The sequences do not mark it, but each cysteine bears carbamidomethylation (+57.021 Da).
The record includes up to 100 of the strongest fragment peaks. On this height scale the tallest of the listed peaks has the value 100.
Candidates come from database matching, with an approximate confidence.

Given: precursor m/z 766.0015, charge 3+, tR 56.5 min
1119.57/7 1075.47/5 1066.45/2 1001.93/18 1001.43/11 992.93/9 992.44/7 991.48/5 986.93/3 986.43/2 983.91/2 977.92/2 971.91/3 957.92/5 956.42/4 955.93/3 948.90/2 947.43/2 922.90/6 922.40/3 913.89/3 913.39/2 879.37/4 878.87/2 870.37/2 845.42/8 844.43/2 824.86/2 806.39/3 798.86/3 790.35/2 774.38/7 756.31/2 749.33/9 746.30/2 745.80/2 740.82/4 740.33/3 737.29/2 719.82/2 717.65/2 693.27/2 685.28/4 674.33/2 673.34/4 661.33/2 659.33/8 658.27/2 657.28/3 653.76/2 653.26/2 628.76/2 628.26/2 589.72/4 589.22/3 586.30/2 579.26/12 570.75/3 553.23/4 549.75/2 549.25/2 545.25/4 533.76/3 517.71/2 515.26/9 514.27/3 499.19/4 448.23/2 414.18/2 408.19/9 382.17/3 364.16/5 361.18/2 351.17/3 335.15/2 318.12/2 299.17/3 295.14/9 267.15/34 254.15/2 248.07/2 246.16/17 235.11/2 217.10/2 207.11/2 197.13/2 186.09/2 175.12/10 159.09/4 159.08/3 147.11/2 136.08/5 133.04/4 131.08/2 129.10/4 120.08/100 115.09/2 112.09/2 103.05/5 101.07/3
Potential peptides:
1. FFSASCVPGADKGQFPNLCR plus a calcium ion in place of two protons (+37.947 Da), site not determined, probable
Source protein: Lactotransferrin (LTF, P02788); Residues: 171-190; Protein's organism: Homo sapiens; Neutral mass: 2294.983 Da
Identified fragments:
101.07  immonium Q
112.09  immonium R-NH3
120.08  immonium F
131.08  internal-SA-CO
133.04  immonium C(cam)
159.08  internal-SA
175.12  y1
186.09  internal-GQ
197.13  internal-VP
207.11  internal-FS-CO
217.10  internal-FS-H2O
235.11  internal-FS
248.07  internal-SC
254.15  internal-VPG
267.15  a2
295.14  b2
318.12  y2-NH3
335.15  y2
364.16  b3-H2O
382.17  b3
414.18  internal-CVPG
448.23  y3
545.25  y4-NH3
628.26  y10-NH3²⁺
628.76  y10-NH3²⁺ M+1
653.26  b12²⁺
653.76  b12²⁺ M+1
659.33  y5
737.29  b14-NH3²⁺
740.33  y13-H2O²⁺
740.82  y13-NH3²⁺
745.80  b14²⁺
746.30  b14²⁺ M+1
749.33  y13²⁺
790.35  y14-NH3²⁺
798.86  y14²⁺
806.39  y6
870.37  y15-NH3²⁺
878.87  y15²⁺
879.37  y15²⁺ M+1
913.39  y16-H2O²⁺
913.89  y16-NH3²⁺
922.40  y16²⁺
922.90  y16²⁺ M+1
948.90  y17-H2O²⁺
957.92  y17²⁺
991.48  y8
992.93  y18-NH3²⁺
1001.43  y18²⁺
1001.93  y18²⁺ M+1
1066.45  y19-NH3²⁺
1119.57  y9

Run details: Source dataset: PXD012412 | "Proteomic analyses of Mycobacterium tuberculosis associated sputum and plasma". Species in the dataset: Mycobacterium tuberculosis and Homo sapiens. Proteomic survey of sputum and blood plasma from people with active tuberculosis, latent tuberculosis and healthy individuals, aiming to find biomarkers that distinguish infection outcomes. The sample: extract: FASP tryptic digest. Proteins were proteolysed with trypsin. Note that the data were acquired on Q Exactive with HCD fragmentation.